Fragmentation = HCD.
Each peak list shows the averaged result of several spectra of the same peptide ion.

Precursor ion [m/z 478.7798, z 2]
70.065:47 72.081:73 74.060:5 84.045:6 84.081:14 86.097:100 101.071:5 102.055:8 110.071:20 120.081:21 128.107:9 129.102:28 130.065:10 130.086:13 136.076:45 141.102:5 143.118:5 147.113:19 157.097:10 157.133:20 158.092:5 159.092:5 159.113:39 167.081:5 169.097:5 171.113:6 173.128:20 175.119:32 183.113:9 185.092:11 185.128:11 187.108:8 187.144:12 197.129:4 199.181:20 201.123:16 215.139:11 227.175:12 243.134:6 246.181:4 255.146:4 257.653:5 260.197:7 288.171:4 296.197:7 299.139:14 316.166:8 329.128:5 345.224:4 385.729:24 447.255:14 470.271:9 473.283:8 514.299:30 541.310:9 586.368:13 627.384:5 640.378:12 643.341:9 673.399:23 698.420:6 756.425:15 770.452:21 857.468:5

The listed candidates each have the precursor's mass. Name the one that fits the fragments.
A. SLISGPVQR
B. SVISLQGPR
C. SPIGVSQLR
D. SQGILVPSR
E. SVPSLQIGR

Option E. Matches among the b and y ions: 4 for A, 4 for B, 3 for C, 1 for D and 8 for E.

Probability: 0.99
Fragment matches: imm(P) = 70.065 | imm(V) = 72.081 | imm(Q-NH3) = 84.045 | imm(L/I) = 86.097 | imm(Q) = 101.071 | IG-CO internal = 143.118 | PS-CO internal = 157.097 | y1-NH3 = 158.092 | a2 = 159.113 | PS-H2O internal = 167.081 | b2-H2O = 169.097 | IG internal = 171.113 | SL-CO internal = 173.128 | y1 = 175.119 | SL-H2O internal = 183.113 | PS internal = 185.092 | b2 = 187.108 | VP internal = 197.129 | SL internal = 201.123 | y3 = 345.224 | y7²⁺ = 385.729 | precursor-NH3²⁺ = 470.271 | y4 = 473.283 | y5 = 586.368 | y6 = 673.399 | y7 = 770.452